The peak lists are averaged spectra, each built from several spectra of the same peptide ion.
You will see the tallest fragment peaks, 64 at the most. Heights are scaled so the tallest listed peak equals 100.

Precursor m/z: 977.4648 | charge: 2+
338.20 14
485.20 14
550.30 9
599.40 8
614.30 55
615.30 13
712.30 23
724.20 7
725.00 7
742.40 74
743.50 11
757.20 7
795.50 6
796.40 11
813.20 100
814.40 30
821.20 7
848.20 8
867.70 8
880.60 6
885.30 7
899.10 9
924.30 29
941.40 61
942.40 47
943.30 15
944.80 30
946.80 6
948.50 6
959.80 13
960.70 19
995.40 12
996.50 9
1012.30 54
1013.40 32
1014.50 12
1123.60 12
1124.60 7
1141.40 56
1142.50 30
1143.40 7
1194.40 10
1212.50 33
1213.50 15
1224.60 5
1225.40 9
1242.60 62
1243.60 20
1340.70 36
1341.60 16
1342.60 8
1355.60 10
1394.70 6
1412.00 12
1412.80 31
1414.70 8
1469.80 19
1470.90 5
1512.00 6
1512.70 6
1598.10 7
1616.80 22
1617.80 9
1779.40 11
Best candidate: ALEEVGLTEAQAQEM(ox)YR
Estimated confidence: 0.99
Calculated mass: 1952.9150 Da; Bond coverage: 13 of 16; Source protein: Respiratory nitrate reductase 1 beta chain (narH, P11349); Residues: 429-445
Marked peaks: y2 = 338.20 | y3 = 485.20 | b6 = 599.40 | y4 = 614.30 | y4 iso1 = 615.30 | b7 = 712.30 | y5-H2O = 724.20 | y5 = 742.40 | y5 iso1 = 743.50 | y6-NH3 or b8-NH3 = 796.40 | y6 = 813.20 | y14++ = 821.20 | y15++ = 885.30 | y7-NH3 or b9-H2O = 924.30 | y7 = 941.40 | b10-H2O or y8-NH3 = 995.40 | y8 = 1012.30 | b11-H2O = 1123.60 | y9 = 1141.40 | y9 iso1 = 1142.50 | b12-H2O = 1194.40 | b12 = 1212.50 | b12 iso1 = 1213.50 | y10-H2O = 1224.60 | y10-NH3 = 1225.40 | y10 = 1242.60 | y10 iso1 = 1243.60 | b13 = 1340.70 | b13 iso1 = 1341.60 | y11 = 1355.60 | y12-H2O = 1394.70 | y12 = 1412.80 | b14 = 1469.80 | b14 iso1 = 1470.90 | b15 = 1616.80 | b15 iso1 = 1617.80

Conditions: The sample is from Escherichia coli. Ions fragmented via CID. The fragment scans are low resolution (about ±0.5 m/z).